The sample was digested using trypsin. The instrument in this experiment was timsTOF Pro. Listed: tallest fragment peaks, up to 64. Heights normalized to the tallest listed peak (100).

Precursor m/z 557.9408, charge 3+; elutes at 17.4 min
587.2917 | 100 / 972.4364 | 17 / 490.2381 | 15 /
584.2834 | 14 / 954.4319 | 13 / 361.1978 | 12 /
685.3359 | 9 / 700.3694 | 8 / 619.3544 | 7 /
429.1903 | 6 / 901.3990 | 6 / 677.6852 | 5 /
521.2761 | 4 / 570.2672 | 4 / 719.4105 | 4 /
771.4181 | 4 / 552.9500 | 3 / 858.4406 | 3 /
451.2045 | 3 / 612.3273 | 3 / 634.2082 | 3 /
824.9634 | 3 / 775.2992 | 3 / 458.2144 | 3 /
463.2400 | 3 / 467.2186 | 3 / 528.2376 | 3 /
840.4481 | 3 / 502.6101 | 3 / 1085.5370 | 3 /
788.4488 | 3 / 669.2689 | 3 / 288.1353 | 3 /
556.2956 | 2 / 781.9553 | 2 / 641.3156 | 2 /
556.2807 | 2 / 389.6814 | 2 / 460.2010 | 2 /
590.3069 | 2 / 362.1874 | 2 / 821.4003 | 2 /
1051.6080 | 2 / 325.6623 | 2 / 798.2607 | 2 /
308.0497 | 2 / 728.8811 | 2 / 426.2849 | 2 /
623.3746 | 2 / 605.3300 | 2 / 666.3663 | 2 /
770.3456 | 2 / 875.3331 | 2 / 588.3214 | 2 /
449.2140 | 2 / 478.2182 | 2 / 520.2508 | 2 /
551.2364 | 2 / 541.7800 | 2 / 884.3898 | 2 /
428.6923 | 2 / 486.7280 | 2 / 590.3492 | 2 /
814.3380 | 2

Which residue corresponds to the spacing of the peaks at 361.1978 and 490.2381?
Difference 129.0403, in line with glutamate (E) (residue mass 129.0426).

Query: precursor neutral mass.
Multiplying (m/z − 1.00728) by 3 gives a neutral mass of 1670.801 Da.

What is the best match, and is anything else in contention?
FADHLTESAIPEWR
Estimated confidence: almost certain

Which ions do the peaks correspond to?
y2 (361.1978), y3 (490.2381), y4 (587.2917), y5 (700.3694), y6 (771.4181), y7 (858.4406), b5 (584.2834), b6 (685.3359), b8 (901.3990), b8^2 (451.2045), b9 (972.4364), b9^2 (486.7280), b10 (1085.5370), y4-NH3 (570.2672), y7-H2O (840.4481), b9-H2O (954.4319)

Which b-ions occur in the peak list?
b5, b6, b8, b9 and b10.

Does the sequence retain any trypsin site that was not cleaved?
There are none.